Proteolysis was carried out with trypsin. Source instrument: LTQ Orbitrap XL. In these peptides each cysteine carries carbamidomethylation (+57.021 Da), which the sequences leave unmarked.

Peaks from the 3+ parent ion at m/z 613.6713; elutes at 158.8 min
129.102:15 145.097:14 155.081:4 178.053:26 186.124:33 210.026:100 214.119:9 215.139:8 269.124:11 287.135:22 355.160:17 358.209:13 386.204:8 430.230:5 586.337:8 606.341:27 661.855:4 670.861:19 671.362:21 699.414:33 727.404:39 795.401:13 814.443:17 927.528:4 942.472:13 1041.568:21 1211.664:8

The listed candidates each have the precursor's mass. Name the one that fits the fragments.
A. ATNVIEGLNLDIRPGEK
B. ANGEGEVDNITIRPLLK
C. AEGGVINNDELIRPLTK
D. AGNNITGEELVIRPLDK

Pick A, ATNVIEGLNLDIRPGEK. Matched fragment ions of the b and y series: 12 for A, 0 for B, 0 for C and 1 for D.

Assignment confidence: 0.99
Annotation:
* 129.10 = y1-H2O+
* 145.10 = a2+
* 155.08 = b2-H2O+
* 186.12 = NV-CO internal
* 214.12 = NV internal
* 269.12 = b3-H2O+
* 287.14 = b3+
* 358.21 = a4+
* 386.20 = b4+
* 430.23 = y4+
* 586.34 = y5+
* 606.34 = y11++
* 661.86 = y12-H2O++
* 670.86 = y12++
* 671.36 = y12++ iso1
* 699.41 = y6+
* 727.40 = y13++
* 814.44 = y7+
* 927.53 = y8+
* 1041.57 = y9+
* 1211.66 = y11+